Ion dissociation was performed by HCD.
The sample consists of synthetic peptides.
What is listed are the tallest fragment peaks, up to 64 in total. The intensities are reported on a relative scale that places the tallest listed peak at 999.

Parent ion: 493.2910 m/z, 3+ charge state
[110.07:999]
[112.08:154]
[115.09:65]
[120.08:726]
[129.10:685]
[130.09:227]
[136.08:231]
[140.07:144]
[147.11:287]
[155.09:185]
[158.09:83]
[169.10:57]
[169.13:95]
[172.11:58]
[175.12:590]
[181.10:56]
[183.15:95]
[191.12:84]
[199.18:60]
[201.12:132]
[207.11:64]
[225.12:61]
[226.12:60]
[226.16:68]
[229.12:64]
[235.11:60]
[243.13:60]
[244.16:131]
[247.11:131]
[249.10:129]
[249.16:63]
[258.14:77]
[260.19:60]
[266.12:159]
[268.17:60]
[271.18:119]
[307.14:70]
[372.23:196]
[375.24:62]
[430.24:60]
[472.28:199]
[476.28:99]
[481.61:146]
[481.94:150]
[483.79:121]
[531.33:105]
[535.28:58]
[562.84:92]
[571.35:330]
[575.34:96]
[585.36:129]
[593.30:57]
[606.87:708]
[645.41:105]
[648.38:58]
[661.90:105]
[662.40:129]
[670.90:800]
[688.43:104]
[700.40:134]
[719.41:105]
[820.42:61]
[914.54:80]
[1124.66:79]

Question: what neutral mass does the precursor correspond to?
1476.851 Da, obtained as 3 × (m/z − 1.00728).

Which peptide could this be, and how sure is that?
HQAPLSRLVTTVR (prob. 0.99)

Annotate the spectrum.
[(110.07, "imm H"), (158.09, "y1-NH3"), (169.10, "int AP"), (175.12, "y1"), (201.12, "int LS"), (249.10, "b2-NH3"), (266.12, "b2"), (375.24, "y3"), (476.28, "y4"), (562.84, "y10-NH3++"), (571.35, "y10++"), (575.34, "y5"), (606.87, "y11++"), (661.90, "y12-H2O++"), (662.40, "y12-NH3++"), (670.90, "y12++"), (688.43, "y6"), (914.54, "y8-NH3"), (1124.66, "y10-NH3")]

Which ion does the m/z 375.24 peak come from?
For m/z 375.24, the assignment is y3: the last 3 residues (TVR), charge 1+.